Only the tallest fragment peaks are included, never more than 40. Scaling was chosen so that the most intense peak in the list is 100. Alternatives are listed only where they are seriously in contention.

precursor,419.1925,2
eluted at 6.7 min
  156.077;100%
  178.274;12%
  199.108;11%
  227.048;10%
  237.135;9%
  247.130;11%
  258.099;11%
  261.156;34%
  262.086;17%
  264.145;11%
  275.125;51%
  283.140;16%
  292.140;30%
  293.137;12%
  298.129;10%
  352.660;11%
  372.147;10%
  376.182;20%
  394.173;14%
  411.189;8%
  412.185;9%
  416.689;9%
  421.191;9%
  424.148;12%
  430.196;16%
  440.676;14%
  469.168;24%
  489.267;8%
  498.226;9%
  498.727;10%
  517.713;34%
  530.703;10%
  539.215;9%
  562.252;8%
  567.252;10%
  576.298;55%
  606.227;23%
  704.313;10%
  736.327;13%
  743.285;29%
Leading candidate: TC[Carbamidomethyl]SIDNK - 0.99
Modified residues: carbamidomethylation on C2
Calculated monoisotopic mass: 836.3698 Da
Backbone bonds with an ion: 5 of 6
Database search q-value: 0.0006
Protein match: Centrosomal protein of 192 kDa (CEP192, Q8TEP8)
Location: 881-887
Protein's organism: Homo sapiens
Fragment ions: 261.156 is y(2); 262.086 is b(2); 376.182 is y(3); 430.196 is SIDN internal; 489.267 is y(4); 576.298 is y(5); 736.327 is y(6)

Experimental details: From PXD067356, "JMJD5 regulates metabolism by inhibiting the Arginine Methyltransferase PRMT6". Organisms in this study: Homo sapiens and Mus musculus. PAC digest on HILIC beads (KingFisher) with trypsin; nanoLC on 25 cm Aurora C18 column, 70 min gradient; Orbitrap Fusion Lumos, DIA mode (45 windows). Sample details: genotype: JMJD5 catalytically dead mutant. Digestion enzyme: trypsin. Tandem mass spectra were obtained on Orbitrap Fusion Lumos by means of HCD fragmentation.